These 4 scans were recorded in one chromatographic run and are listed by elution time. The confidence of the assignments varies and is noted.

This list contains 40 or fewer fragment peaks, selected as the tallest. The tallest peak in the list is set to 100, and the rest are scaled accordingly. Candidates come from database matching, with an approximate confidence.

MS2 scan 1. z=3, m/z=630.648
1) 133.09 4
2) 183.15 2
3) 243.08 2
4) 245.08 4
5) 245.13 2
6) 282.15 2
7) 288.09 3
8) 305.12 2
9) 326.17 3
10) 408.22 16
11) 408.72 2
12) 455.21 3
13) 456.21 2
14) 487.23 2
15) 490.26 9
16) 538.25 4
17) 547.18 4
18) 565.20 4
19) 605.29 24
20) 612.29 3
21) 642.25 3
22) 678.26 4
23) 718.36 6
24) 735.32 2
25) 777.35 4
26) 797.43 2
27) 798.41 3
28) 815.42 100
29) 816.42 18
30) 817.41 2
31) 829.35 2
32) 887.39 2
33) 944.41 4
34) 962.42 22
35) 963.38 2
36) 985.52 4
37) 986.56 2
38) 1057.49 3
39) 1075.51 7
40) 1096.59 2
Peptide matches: {"RTLYAPIEPYSS[+79.9663]GNLK selected as M+1": "very weak", "RTLYAPIEPYS[+79.9663]SGNLK selected as M+1": "very weak"}
What each peak is for the leading candidate: 678.26 = y12++, 605.29 = b5, 408.22 = b7++, 944.41 = b8, 243.08 = y2-NH3, 797.43 = b7-H2O, 798.41 = b7-NH3, 815.42 = b7 or b14++

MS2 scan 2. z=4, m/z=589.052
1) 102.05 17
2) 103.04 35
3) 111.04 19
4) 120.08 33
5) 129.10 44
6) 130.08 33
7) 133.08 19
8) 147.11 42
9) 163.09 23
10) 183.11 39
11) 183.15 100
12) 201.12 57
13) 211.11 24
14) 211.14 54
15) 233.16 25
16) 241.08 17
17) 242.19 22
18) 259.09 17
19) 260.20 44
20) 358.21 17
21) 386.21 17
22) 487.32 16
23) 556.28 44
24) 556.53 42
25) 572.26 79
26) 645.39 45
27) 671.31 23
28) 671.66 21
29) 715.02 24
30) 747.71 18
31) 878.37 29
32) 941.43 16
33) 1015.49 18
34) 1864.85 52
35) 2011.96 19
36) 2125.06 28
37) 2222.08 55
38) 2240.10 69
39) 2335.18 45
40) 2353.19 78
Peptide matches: no confident match

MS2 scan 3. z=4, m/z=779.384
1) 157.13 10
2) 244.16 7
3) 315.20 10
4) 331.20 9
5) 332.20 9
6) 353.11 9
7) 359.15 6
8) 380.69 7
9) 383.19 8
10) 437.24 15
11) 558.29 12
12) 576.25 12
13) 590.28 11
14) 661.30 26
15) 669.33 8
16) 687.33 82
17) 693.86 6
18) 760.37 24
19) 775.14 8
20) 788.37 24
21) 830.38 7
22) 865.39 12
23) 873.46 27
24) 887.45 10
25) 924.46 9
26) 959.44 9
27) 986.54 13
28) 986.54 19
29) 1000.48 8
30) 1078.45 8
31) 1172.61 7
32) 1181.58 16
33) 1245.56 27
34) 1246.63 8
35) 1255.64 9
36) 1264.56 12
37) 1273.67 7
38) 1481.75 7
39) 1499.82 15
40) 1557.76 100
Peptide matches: {"VGDDAQATDLETGFVNPWETSTVNGLIHK": "very weak"}
What each peak is: 1481.75 = y13, 157.13 = b2, 873.46 = b9, 437.24 = b9++, 986.54 = b10, 1273.67 = b13, 760.37 = b15++, 1181.58 = y11-NH3, 1255.64 = b13-H2O, 244.16 = a3, 359.15 = a4, 1245.56 = a13, 558.29 = a6 or b11++, 775.14 = precursor-H2O++++

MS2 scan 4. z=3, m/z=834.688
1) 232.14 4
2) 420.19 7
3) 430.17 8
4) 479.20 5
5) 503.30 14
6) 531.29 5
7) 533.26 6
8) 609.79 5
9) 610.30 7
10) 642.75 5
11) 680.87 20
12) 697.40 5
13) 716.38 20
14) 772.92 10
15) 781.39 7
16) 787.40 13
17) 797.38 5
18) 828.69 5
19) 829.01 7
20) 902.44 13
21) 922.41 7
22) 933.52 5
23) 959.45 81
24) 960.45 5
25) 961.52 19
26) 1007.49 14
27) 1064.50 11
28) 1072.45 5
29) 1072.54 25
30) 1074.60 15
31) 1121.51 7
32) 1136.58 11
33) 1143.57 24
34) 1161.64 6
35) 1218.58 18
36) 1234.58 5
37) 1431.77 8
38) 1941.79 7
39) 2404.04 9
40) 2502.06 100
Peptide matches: {"YELYEVVDAWYNEGWWS[+79.9663]GR": "strong"}
What each peak is: 232.14 = y2, 479.20 = y7++, 1234.58 = y9, 797.38 = b6, 1431.77 = b11, 716.38 = b11++, 959.45 = b15++, 430.17 = y7-H3PO4++, 697.40 = y11-H3PO4++, 1064.50 = b9-H2O

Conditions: Sampled organism(s): Arabidopsis thaliana. Phosphopeptide-enriched protein digests from Arabidopsis plants analysed by LC-MS/MS on a TripleTOF 5600. Digest: trypsin. These spectra were measured on TripleTOF 5600. Expect fragment mass errors of up to 0.5 m/z.